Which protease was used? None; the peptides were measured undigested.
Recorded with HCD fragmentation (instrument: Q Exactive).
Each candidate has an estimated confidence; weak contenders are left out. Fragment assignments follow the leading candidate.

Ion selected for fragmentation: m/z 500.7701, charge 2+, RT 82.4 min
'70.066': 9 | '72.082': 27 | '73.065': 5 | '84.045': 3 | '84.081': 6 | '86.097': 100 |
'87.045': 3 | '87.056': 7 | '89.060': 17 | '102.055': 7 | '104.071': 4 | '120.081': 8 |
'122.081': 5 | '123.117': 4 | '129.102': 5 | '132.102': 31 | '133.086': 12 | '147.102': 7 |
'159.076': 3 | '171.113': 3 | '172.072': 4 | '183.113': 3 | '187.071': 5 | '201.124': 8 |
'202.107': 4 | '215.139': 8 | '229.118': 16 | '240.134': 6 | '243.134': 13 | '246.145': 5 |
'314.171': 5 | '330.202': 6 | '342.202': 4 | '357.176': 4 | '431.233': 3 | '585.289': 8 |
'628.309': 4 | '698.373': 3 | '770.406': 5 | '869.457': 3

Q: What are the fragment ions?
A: 132.102 y1 +L | 246.145 y2 +N | 229.118 b2 +VE | 342.202 b3 +I | 585.289 b5 +EN | 698.373 b6 +L | 201.124 a2 | 171.113 int LG | 172.072 int GN | 215.139 int EI-CO | 243.134 int EI | 357.176 int IEN | 72.082 imm(V) | 84.045 imm(E-H2O) | 86.097 imm(L/I) | 87.056 imm(N) | 102.055 imm(E)

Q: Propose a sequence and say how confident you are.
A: VEIENLGNL (prob. 99%)

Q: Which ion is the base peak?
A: Identity of m/z 86.097: imm(L/I) - the immonium ion of leucine or isoleucine.

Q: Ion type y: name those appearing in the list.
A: y1 and y2.

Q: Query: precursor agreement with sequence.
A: Computed m/z 500.7691, giving +2.0 ppm error.

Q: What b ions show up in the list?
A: b2, b3, b5 and b6.